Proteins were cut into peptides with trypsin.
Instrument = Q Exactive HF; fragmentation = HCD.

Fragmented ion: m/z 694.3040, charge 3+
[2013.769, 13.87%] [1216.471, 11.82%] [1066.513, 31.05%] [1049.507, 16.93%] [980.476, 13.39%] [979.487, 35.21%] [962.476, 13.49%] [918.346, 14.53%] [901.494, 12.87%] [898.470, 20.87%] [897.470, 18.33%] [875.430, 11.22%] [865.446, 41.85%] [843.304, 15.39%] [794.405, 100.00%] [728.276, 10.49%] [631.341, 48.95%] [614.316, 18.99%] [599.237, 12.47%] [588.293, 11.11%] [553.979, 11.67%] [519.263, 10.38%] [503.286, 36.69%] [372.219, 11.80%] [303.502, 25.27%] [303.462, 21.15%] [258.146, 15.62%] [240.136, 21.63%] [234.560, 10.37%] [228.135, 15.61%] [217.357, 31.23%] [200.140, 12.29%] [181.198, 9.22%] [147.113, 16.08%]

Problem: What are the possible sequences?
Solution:
* EKDDEEDGPSNAYQNLEK | very strong, 99%

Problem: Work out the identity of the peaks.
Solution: y1 147.113, y4 503.286, y5 631.341, y6 794.405, y7 865.446, y8 979.487, y9 1066.513, b2 258.146, b8 918.346, b11 1216.471, y3-NH3 372.219, y5-NH3 614.316, y8-NH3 962.476, y9-NH3 1049.507, b2-H2O 240.136, b5-H2O 599.237, b6-H2O 728.276, b7-H2O 843.304, internal NL-CO 200.140, internal NL 228.135

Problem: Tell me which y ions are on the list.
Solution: y1, y4, y5, y6, y7, y8 and y9.

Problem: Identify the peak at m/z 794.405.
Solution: Peak m/z 794.405 -> y6: the last 6 residues (YQNLEK), charge 1+.

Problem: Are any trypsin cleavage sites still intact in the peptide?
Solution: Cleavage was missed after K2, for a total of 1.